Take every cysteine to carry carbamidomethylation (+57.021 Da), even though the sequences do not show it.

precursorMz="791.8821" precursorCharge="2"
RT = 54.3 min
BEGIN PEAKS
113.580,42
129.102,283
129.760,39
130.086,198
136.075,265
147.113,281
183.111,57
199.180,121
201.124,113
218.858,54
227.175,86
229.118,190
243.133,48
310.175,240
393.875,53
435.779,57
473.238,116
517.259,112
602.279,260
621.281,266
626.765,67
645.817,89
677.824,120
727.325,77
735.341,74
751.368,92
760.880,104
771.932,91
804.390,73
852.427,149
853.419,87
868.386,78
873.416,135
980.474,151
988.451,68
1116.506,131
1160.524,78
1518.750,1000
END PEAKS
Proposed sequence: LDINM(+15.99)QHLEYYK, almost certain
PTMs: oxidation on M5; Elemental formula: C71H107N17O22S; Calculated monoisotopic mass: 1581.7497 Da; Precursor mass error: -0.1 ppm; Intensity explained: 51%; Backbone bonds with an ion: 10 of 11; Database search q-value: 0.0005; Observed mass: 1581.750 Da
Marked peaks: 147.113 is y1 +K | 310.175 is y2 +Y | 473.238 is y3 +Y | 602.279 is y4 +E | 852.427 is y6 +HL | 980.474 is y7 +Q | 621.281 is y9++ +NM(+15.99) | 677.824 is y10++ +I | 735.341 is y11++ +D | 229.118 is b2 +LD | 868.386 is b7 | 129.102 is y1-H2O | 130.086 is y1-NH3 | 201.124 is a2 | 243.133 is int. LE | 136.075 is imm(Y)

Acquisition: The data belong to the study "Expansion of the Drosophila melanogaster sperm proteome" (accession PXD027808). The sample is from Drosophila melanogaster. The sample: strain: w1118; material: sperm from seminal vesicles; time: 7 days old; medium: cornmeal medium. The digestion used trypsin. MS/MS acquired on Q Exactive.